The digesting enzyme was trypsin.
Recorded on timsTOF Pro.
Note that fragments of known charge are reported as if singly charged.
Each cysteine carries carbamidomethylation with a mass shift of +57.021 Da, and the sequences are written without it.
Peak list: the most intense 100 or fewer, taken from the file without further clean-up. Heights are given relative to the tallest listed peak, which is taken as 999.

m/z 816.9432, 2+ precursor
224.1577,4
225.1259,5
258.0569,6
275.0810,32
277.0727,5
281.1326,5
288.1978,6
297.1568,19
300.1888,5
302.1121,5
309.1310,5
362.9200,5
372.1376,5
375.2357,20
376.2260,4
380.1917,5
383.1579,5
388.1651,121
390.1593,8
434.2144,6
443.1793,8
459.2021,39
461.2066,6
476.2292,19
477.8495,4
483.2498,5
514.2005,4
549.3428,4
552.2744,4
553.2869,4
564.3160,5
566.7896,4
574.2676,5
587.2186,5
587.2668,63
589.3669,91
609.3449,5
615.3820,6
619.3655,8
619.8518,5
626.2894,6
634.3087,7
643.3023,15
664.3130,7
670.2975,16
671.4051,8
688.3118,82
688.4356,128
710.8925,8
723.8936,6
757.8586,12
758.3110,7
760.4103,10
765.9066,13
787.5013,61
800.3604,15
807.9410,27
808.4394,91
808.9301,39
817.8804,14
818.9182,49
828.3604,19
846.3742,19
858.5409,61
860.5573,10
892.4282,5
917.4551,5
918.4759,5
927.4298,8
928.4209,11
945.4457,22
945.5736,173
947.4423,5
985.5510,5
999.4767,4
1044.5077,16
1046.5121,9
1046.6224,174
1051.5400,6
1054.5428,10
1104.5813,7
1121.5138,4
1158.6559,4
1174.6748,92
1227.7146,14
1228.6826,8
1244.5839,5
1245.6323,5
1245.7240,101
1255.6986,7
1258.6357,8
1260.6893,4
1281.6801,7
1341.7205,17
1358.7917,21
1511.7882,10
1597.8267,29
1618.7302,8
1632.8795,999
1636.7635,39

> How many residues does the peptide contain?
It contains 14 residues.

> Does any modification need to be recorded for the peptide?
Yes, modified as follows: hydroxyisobutyrylation on K11.

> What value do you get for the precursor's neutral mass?
1631.872 Da = 2 × (m/z − 1.00728).

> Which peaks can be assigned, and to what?
375.2357 y3, 589.3669 y4, 688.4356 y5, 787.5013 y6, 858.5409 y7, 945.5736 y8, 1046.6224 y9, 1174.6748 y10, 1245.7240 y11, 1358.7917 y12, 275.0810 b2, 388.1651 b3, 459.2021 b4, 587.2668 b5, 688.3118 b6, 846.3742 b8, 945.4457 b9, 1044.5077 b10, 1258.6357 b11, 671.4051 y5-NH3, 1227.7146 y11-H2O, 1228.6826 y11-NH3, 258.0569 b2-NH3, 670.2975 b6-H2O, 758.3110 b7-NH3, 828.3604 b8-H2O, 927.4298 b9-H2O, 928.4209 b9-NH3, 917.4551 a9, 807.9410 precursor-H2O++, 1632.8795 precursor

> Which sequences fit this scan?
NCIAQTSAVVK[hydroxyisobutyryl]SLR
Est. probability: 90%
Next best: nothing close

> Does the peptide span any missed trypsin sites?
No.

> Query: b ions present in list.
b2, b3, b4, b5, b6, b8, b9, b10 and b11.